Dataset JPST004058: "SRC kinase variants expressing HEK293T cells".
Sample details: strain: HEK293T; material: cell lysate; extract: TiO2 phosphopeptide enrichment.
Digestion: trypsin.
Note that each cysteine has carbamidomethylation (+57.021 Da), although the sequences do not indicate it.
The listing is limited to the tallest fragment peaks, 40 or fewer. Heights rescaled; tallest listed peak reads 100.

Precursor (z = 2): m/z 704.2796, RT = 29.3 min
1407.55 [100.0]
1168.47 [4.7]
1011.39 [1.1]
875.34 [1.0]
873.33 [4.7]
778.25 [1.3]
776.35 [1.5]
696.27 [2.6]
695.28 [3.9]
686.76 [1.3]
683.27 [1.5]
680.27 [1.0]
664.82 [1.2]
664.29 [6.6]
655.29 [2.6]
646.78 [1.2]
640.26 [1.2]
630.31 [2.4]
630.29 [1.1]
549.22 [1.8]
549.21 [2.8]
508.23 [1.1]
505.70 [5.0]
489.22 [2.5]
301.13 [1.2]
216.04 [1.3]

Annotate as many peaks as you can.
630.29 = y4 | 873.33 = y5 +Y[Phospho] | 505.70 = y6++ +H | 549.21 = y7++ +S | 1168.47 = y8 +A | 778.25 = b6 | 640.26 = y9-NH3++ | 655.29 = p-H3PO4++ | 695.28 = p-H2O++ | 1407.55 = p | 216.04 = immonium Y(ph)

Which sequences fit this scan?
[Gln->pyro-Glu]-QQASHY[Phospho]LY[Phospho]VR
Confidence in the match: 99%

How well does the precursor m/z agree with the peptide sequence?
theoretical_mz=704.2783; error=+1.8 ppm.

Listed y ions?
y4, y5, y6, y7 and y8.

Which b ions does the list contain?
b6.